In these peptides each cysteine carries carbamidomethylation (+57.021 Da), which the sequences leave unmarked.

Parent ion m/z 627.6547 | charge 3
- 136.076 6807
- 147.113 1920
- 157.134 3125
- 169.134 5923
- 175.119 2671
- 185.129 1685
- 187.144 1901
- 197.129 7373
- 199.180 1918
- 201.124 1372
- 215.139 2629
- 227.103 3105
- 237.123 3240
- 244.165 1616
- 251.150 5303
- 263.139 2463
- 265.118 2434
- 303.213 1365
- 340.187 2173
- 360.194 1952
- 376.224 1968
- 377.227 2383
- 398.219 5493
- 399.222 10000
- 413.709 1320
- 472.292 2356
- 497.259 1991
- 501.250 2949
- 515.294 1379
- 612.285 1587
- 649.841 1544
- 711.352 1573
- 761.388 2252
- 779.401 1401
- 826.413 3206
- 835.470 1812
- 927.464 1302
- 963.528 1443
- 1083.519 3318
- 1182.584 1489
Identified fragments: 136.076: immonium Y, 169.134: a2, 175.119: y1, 197.129: b2, 340.187: internal-PEI, 360.194: b3, 497.259: y4, 612.285: y5, 711.352: y6, 761.388: b14^2+, 1083.519: y10, 1182.584: y11
Leading candidate: PVYPEIVSGEVVDHANR [0.99]
Modified residues: none | Formula: C83H129N23O27 | Mass error: -0.3 ppm | Share of listed intensity explained: 35% | Bonds covered: 9 of 16 | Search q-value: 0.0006 | From protein: RNA recognition motif-containing protein (GL50803_0015495, A8B8T3) | Precursor neutral mass: 1879.942 Da

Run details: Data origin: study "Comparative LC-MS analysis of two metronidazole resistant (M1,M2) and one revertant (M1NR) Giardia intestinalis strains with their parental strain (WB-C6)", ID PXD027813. Derived from Giardia lamblia ATCC 50803. Sample details: material: trophozoite cells; medium: TYI-S-33; strain: WB-C6; genotype: parental, metronidazole sensitive. Proteolysis was carried out with trypsin. MS2 spectra: HCD, acquired on Q Exactive Plus.